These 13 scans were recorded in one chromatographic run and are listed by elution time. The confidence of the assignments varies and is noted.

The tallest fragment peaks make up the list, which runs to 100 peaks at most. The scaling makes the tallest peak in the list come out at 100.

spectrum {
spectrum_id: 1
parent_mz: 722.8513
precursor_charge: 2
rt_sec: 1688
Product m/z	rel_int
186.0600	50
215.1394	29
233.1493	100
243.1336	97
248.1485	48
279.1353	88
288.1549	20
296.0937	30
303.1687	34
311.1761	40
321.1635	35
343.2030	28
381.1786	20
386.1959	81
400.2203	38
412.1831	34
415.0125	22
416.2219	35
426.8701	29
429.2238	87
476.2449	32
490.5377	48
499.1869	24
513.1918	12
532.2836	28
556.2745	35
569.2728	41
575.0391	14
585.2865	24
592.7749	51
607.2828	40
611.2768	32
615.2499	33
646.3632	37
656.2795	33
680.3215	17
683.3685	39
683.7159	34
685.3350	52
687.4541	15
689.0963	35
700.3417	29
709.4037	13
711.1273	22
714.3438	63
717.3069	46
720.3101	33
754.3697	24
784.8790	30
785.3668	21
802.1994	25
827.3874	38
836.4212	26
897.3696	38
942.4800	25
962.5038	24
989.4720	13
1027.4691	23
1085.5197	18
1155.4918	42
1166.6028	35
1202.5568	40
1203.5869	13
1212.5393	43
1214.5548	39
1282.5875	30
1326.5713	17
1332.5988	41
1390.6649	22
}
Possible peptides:
#1 IESSSSHVAEGQTL: tentative, 60%
Assigned peaks: {"233.1493": "y2", "1202.5568": "y12", "243.1336": "b2", "827.3874": "b8", "1027.4691": "b10", "1212.5393": "b12", "400.2203": "y4-H2O", "836.4212": "y8-H2O", "592.7749": "y12-H2O²⁺", "215.1394": "a2"}

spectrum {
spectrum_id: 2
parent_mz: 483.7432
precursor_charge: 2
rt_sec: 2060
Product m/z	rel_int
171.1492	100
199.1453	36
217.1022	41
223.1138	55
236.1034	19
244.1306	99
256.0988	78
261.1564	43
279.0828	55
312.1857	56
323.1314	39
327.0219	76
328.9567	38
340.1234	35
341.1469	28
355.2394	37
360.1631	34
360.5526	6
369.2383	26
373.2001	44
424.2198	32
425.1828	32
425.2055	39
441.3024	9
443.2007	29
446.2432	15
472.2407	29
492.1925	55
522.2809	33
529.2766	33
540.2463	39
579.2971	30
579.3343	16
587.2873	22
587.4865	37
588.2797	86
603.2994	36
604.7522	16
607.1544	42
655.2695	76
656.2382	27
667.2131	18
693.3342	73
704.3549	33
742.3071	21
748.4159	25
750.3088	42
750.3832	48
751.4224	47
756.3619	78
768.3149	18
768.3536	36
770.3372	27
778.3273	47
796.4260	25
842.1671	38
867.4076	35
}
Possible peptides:
#1 VVLDDKDY: fair, 65%
Assigned peaks: {"425.2055": "y3", "655.2695": "y5", "768.3536": "y6", "867.4076": "y7", "199.1453": "b2", "171.1492": "a2"}

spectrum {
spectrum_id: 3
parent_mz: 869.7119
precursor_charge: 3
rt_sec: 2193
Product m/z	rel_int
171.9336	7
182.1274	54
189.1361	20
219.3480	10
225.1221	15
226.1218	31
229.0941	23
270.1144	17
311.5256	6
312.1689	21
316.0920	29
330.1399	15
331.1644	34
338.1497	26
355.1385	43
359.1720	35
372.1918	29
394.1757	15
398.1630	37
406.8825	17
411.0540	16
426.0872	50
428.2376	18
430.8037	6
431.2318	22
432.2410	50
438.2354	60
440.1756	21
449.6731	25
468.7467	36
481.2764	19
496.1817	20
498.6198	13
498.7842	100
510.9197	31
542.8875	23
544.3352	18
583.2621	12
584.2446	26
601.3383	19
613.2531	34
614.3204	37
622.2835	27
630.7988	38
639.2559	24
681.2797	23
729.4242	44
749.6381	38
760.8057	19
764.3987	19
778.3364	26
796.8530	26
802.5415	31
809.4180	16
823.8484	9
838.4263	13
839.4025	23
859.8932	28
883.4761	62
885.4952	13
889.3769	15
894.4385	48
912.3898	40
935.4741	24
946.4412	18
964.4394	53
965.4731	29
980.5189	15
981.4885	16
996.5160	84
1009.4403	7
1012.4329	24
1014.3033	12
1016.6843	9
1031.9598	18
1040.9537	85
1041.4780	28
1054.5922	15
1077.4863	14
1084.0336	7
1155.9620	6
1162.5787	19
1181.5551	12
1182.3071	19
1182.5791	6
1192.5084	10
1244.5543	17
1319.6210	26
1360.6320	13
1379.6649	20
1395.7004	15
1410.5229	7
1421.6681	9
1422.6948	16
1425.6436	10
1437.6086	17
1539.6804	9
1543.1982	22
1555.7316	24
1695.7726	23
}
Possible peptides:
#1 GDP[Oxidation]GPSGPP[Oxidation]GIP[Oxidation]GDDGERGDDGEVGPR: speculative, 35%
Assigned peaks: {"614.3204": "y6", "622.2835": "y12²⁺", "1012.4329": "y20²⁺", "1040.9537": "y21²⁺", "440.1756": "b5", "681.2797": "b8", "964.4394": "b11", "1077.4863": "b12", "312.1689": "y3-NH3", "1031.9598": "y21-H2O²⁺"}

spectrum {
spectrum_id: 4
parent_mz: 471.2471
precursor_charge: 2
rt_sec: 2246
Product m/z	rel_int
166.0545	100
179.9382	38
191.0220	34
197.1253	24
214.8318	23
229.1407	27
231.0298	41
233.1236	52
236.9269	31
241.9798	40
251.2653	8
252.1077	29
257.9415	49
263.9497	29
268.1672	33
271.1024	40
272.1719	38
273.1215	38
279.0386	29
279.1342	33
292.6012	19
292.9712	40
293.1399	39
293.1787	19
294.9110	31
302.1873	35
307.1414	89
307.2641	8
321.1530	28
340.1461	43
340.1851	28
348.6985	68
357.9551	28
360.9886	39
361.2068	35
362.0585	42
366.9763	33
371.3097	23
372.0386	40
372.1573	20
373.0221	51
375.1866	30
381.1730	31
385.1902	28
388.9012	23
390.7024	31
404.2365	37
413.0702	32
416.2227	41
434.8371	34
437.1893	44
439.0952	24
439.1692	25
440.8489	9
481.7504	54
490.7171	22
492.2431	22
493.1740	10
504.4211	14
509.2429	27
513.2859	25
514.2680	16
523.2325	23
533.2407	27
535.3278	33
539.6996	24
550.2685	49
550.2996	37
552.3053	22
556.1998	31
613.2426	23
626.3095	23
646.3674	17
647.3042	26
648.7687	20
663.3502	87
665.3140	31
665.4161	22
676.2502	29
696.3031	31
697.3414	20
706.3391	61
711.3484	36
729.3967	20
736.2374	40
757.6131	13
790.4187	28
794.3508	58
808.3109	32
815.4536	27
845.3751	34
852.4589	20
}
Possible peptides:
#1 NHQGLLLM[Oxidation]: tentative, 55%
Assigned peaks: {"166.0545": "y1", "279.1342": "y2", "252.1077": "b2", "437.1893": "b4", "550.2685": "b5", "663.3502": "b6", "533.2407": "b5-NH3"}

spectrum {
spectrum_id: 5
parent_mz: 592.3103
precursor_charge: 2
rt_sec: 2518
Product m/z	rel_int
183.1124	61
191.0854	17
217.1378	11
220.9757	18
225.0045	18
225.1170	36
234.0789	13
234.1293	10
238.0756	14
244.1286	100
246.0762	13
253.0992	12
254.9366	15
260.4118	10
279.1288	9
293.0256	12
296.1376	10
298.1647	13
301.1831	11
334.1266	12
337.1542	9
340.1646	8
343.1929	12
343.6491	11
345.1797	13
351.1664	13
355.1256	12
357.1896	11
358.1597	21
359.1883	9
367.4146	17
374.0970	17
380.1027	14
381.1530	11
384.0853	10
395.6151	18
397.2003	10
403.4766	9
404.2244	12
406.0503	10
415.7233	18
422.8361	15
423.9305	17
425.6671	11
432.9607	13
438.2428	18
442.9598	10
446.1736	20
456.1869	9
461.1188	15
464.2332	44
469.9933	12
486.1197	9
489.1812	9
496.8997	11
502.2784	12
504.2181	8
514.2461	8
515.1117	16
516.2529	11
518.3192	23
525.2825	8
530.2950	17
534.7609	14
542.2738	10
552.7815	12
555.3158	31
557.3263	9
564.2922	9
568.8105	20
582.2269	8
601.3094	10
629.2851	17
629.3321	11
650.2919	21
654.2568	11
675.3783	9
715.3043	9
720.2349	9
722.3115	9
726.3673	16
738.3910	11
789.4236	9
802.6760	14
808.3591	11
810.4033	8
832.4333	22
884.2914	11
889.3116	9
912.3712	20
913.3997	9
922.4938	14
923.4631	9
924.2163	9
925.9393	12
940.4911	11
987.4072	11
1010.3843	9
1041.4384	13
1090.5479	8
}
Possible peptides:
#1 YGLSAHPITPQ: tentative, 40%
Assigned peaks: {"244.1286": "y2", "345.1797": "y3", "555.3158": "y5", "726.3673": "b7", "940.4911": "b9", "832.4333": "y8-H2O", "922.4938": "b9-H2O"}

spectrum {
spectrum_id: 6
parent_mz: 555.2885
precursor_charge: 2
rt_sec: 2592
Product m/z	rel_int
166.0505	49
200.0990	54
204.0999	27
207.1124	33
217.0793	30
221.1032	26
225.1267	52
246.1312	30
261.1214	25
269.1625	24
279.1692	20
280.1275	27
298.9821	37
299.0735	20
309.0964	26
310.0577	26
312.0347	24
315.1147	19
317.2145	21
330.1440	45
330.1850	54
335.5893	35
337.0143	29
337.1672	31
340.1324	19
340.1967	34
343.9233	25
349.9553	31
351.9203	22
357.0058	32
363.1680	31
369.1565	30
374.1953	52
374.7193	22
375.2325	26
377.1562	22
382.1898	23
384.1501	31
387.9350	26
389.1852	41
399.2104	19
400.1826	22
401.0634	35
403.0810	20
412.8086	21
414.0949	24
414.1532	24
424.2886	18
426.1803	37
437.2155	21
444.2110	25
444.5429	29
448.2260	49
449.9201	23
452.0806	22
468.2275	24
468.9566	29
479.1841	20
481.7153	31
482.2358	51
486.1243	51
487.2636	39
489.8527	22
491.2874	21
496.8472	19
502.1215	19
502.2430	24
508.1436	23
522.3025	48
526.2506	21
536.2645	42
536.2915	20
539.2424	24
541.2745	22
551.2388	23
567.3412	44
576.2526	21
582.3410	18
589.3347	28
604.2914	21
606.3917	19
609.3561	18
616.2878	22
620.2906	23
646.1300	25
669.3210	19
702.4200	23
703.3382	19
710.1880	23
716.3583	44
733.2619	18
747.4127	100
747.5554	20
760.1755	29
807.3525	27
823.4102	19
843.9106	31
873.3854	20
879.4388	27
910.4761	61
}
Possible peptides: unknown

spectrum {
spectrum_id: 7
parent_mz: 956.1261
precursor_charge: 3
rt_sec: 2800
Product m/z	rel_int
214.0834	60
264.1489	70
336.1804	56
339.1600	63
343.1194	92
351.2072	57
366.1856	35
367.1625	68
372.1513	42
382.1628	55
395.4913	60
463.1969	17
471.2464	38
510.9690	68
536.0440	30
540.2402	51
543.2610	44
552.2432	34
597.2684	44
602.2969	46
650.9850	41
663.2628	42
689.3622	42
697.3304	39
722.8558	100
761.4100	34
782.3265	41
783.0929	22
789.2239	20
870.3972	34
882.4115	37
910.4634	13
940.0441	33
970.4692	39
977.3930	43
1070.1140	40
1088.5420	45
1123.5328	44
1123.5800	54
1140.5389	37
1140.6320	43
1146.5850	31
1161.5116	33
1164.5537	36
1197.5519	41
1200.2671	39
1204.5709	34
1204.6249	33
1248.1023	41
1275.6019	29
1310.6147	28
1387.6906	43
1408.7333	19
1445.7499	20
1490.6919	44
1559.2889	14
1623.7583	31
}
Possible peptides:
#1 GEQGPAGPP[Oxidation]GFQGLP[Oxidation]GPSGTTGEVGKP[Oxidation]GER: speculative, 35%
Assigned peaks: {"1146.5850": "y11", "602.2969": "y12²⁺", "1387.6906": "y14", "722.8558": "y15²⁺", "1248.1023": "y26²⁺", "372.1513": "b4", "540.2402": "b6", "597.2684": "b7"}

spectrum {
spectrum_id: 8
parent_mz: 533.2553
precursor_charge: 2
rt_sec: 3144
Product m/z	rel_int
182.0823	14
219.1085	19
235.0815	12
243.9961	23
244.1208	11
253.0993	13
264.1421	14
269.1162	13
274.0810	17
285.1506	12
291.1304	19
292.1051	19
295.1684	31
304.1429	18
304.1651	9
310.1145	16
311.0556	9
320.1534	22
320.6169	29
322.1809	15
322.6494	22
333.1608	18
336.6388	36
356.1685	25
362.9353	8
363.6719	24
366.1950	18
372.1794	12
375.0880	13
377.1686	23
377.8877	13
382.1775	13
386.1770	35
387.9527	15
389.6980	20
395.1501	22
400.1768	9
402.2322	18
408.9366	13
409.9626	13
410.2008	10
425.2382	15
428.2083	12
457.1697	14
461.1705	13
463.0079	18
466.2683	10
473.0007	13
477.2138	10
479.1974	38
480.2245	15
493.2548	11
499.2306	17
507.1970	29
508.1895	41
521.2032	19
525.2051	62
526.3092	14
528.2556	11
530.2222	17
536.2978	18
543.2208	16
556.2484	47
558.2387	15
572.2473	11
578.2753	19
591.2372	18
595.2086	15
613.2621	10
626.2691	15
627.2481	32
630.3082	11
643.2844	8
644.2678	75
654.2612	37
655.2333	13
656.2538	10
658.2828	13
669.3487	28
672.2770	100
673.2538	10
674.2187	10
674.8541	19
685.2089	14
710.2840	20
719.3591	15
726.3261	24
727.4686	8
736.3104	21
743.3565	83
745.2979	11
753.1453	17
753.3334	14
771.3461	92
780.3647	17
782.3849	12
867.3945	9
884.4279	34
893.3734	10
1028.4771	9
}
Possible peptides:
#1 NTGDHFVLY: good, 90%
Assigned peaks: {"182.0823": "y1", "295.1684": "y2", "525.2051": "b5", "672.2770": "b6", "336.6388": "b6²⁺", "771.3461": "b7", "386.1770": "b7²⁺", "884.4279": "b8", "507.1970": "b5-H2O", "654.2612": "b6-H2O", "753.3334": "b7-H2O", "377.1686": "b7-H2O²⁺", "867.3945": "b8-NH3", "310.1145": "internal GDH", "499.2306": "internal DHFV"}

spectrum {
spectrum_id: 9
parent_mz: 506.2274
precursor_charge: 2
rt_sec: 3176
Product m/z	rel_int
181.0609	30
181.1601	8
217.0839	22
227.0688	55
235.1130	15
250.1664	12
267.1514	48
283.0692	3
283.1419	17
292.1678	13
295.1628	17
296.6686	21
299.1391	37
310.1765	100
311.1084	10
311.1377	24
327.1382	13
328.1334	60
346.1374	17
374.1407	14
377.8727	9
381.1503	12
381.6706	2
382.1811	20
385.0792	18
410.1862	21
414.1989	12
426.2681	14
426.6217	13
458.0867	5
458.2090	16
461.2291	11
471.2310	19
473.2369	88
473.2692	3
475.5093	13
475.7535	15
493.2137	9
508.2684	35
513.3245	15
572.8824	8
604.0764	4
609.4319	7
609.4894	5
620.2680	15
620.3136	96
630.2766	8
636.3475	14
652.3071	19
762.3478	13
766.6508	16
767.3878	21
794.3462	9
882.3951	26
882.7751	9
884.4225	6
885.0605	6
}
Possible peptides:
#1 EDFFYYK: firm, 99%
Assigned peaks: {"310.1765": "y2", "473.2369": "y3", "620.3136": "y4", "767.3878": "y5", "882.3951": "y6", "292.1678": "y2-H2O", "227.0688": "b2-H2O", "374.1407": "b3-H2O", "217.0839": "a2", "458.2090": "internal FFY"}

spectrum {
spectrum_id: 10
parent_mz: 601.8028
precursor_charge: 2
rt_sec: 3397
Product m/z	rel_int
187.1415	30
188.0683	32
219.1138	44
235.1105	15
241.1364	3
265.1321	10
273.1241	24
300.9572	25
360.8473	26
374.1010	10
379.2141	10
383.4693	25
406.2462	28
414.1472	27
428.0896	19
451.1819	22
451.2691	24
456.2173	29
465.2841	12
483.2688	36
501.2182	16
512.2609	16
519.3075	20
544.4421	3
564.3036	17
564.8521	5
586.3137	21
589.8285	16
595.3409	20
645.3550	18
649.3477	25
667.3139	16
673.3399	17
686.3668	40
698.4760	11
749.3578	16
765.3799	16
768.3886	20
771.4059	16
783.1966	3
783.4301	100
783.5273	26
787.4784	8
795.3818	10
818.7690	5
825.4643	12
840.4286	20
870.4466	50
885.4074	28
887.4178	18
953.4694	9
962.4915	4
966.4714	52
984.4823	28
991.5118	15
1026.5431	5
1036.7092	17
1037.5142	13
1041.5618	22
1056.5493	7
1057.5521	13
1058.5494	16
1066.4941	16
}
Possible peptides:
#1 FANSPRPDLW: firm, 99%
Assigned peaks: {"686.3668": "y5", "783.4301": "y6", "870.4466": "y7", "984.4823": "y8", "219.1138": "b2", "673.3399": "b6", "885.4074": "b8", "966.4714": "y8-H2O", "1037.5142": "y9-H2O"}

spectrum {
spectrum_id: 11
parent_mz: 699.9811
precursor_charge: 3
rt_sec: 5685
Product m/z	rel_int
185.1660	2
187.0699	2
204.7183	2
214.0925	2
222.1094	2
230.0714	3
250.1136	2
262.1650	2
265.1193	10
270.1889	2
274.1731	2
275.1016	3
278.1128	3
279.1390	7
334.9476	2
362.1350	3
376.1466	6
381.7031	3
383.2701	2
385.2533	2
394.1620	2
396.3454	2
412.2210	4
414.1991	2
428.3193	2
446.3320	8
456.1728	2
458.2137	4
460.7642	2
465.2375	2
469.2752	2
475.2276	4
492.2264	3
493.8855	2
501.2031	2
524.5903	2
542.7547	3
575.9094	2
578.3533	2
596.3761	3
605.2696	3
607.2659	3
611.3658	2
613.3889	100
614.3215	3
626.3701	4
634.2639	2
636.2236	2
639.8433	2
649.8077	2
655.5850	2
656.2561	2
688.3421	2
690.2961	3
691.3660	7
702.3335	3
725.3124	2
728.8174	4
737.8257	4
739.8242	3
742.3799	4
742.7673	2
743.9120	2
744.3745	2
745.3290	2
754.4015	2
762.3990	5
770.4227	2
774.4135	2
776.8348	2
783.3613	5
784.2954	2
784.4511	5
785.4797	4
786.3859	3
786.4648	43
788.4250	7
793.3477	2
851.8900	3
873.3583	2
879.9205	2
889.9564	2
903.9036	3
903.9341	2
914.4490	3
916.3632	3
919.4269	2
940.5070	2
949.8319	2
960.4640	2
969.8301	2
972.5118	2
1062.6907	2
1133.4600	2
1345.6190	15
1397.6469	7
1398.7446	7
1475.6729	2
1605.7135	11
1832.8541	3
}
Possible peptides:
#1 EYTVMEPDQDGAAPSHTHI: fair, 70%
Assigned peaks: {"691.3660": "y6", "762.3990": "y7", "381.7031": "y7²⁺", "1345.6190": "y13", "737.8257": "y14²⁺", "1605.7135": "y15", "394.1620": "b3", "744.3745": "y7-H2O", "728.8174": "y14-H2O²⁺", "275.1016": "b2-H2O", "376.1466": "b3-H2O", "475.2276": "b4-H2O", "265.1193": "a2"}

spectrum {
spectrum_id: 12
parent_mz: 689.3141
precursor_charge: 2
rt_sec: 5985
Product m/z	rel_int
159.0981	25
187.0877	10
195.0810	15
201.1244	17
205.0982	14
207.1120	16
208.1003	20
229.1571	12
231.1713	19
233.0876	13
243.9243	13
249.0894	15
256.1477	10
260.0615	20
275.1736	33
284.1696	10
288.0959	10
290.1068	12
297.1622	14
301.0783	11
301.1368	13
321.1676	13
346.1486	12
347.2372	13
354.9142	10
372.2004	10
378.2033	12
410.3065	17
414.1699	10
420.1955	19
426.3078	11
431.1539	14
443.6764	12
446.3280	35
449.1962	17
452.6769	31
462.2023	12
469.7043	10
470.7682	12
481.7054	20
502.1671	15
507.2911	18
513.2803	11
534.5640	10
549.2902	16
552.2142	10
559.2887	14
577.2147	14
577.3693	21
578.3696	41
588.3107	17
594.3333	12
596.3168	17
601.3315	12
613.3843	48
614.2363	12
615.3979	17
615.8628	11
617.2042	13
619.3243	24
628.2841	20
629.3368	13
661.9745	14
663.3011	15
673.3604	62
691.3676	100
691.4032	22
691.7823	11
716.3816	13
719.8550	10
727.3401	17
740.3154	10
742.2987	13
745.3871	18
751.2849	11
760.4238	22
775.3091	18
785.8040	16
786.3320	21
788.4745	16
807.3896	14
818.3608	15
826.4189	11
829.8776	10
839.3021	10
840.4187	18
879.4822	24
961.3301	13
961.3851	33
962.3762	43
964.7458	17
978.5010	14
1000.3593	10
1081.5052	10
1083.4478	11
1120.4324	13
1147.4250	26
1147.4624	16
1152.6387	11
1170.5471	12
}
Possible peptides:
#1 HEFVDM[Oxidation]EGWVL: speculative, 30%
Assigned peaks: {"231.1713": "y2", "414.1699": "b3", "628.2841": "b5", "775.3091": "b6", "452.6769": "b7²⁺", "961.3851": "b8", "1147.4624": "b9", "443.6764": "b7-H2O²⁺"}

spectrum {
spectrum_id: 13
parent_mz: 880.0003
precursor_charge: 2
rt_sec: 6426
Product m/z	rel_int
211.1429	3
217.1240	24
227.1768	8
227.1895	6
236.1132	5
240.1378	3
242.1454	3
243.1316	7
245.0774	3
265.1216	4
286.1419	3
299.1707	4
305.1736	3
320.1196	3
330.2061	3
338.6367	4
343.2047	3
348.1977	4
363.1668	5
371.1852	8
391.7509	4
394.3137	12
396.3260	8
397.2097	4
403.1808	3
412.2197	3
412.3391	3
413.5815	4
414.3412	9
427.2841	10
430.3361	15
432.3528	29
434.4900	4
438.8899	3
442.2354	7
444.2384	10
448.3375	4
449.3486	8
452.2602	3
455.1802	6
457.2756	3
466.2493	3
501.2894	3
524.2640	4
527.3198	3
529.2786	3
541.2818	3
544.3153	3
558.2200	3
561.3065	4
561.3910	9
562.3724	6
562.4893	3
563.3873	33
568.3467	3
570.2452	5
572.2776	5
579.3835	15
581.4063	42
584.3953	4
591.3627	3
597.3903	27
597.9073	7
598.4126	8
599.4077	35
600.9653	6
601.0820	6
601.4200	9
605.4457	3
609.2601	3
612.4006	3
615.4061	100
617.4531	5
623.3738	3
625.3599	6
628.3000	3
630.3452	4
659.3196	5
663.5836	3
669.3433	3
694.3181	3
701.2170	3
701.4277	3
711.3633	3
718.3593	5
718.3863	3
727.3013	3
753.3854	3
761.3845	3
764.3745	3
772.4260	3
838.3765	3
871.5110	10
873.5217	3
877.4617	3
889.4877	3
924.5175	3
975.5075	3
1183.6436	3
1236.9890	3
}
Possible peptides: unidentified

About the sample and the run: The sample derives from Mus musculus. The enzyme used for digestion was trypsin. Mass spectrometer: impact II.